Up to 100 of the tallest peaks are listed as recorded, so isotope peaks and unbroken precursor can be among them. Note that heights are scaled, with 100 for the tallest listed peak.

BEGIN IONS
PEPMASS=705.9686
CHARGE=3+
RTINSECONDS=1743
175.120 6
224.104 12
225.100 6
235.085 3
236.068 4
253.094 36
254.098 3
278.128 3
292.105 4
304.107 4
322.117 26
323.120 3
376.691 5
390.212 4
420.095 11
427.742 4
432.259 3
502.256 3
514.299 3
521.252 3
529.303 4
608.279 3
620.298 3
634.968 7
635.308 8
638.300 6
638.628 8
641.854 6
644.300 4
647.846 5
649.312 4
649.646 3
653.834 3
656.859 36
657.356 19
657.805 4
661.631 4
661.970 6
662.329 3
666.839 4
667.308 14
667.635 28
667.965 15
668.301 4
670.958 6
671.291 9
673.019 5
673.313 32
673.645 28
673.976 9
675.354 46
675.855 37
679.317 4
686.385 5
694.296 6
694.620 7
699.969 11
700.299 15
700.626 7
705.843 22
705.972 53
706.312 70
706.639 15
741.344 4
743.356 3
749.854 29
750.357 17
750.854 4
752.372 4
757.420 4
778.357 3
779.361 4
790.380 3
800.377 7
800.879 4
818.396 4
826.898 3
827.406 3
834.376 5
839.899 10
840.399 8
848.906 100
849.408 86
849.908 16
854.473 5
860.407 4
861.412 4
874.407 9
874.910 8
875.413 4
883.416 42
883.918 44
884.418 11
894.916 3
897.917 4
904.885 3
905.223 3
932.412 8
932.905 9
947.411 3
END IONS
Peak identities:
y1+ 175.120
y5+ 752.372
y5++ 376.691
y9++ 608.279
y10++ 657.805
y12++ 749.854
y13++ 800.377
y14++ 848.906
y15++ 932.412
b2+ 253.094
b3+ 420.095
y12-NH3++ 741.344
y14-H2O++ 839.899
y15-H3PO4++ 883.416
b2-H2O+ 235.085
b3-H3PO4+ 322.117
a2+ 225.100
precursor-H3PO4+++ 673.313
precursor-H2O+++ 699.969
precursor+++ 705.972
b2+ isotope 254.098
b3-H3PO4+ isotope 323.120
precursor-H3PO4+++ isotope 673.645
precursor-H3PO4+++ 2nd isotope 673.976
precursor-H2O+++ isotope 700.299
precursor+++ isotope 706.312
y12++ isotope 750.357
y12++ 2nd isotope 750.854
y13++ isotope 800.879
y14-H2O++ isotope 840.399
y14++ isotope 849.408
y14++ 2nd isotope 849.908
y15-H3PO4++ isotope 883.918
y15-H3PO4++ 2nd isotope 884.418
y15++ isotope 932.905
Match: DHS[Phospho]PTPSVFNSDEERYR - confident, 99%
Modified residues: phosphorylation on S3
Monoisotopic mass: 2114.8695 Da
Precursor error: +6.8 ppm
Cleavages seen: 8 of 16
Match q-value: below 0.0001
Protein match: Pre-mRNA 3'-end-processing factor FIP1 (Fip1l1, Q9D824)
Protein's organism: Mus musculus
Neutral mass: 2114.884 Da

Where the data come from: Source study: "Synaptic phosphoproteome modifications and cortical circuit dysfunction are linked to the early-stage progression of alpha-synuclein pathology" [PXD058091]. Source species: Mus musculus. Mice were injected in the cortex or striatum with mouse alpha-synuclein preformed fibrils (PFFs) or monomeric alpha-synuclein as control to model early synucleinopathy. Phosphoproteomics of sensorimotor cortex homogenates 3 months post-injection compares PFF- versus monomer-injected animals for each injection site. Sample conditions: strain: C57; material: sensorimotor cortex homogenate; treatment: alpha-synuclein preformed fibrils; time: 3 months post-injection; extract: phosphopeptide enrichment (PolyMAC). Digestion enzyme: trypsin. Peptides were fragmented with HCD and the spectra were recorded on Orbitrap Fusion Lumos.